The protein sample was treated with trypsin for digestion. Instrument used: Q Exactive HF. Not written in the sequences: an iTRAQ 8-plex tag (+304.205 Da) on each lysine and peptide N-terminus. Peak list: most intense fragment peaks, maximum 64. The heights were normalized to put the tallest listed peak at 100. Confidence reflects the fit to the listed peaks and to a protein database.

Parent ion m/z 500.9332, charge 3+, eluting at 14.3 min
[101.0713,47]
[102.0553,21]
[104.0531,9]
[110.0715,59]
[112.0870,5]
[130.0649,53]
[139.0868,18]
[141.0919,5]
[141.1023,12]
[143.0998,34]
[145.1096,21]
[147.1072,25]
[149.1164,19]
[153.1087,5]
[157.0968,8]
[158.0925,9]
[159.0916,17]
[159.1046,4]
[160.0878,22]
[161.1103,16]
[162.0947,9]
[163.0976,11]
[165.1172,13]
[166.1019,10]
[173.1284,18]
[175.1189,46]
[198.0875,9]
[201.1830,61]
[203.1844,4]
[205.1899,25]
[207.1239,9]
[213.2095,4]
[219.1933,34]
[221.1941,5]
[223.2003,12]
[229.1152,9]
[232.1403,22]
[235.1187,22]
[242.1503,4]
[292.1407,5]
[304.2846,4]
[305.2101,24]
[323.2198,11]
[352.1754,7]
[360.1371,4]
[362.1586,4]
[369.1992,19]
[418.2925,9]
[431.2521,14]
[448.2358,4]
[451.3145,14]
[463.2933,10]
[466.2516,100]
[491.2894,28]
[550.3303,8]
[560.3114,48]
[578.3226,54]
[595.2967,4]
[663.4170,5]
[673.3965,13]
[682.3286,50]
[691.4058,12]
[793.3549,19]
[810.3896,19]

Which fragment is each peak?
ion	m/z
y1 +R	175.1189
y2 +G	232.1403
y3 +H	369.1992
y4 +P	466.2516
y5 +E	595.2967
y6 +S	682.3286
y7 +Q	810.3896
b1 +W	491.2894
b2 +S	578.3226
b3 +L	691.4058
y1-NH3	158.0925
y3-NH3	352.1754
y7-NH3	793.3549
b2-H2O	560.3114
b3-H2O	673.3965
a1	463.2933
a2	550.3303
a3	663.4170
internal PH-CO	207.1239
internal PH	235.1187
internal LQ	242.1503
internal PHG	292.1407
immonium Q	101.0713
immonium E	102.0553
immonium H	110.0715
immonium R-NH3	112.0870
immonium W	159.0916
cleaved tag	305.2101

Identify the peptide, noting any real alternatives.
- WSLQSEPHGR [0.99]

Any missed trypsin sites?
None present.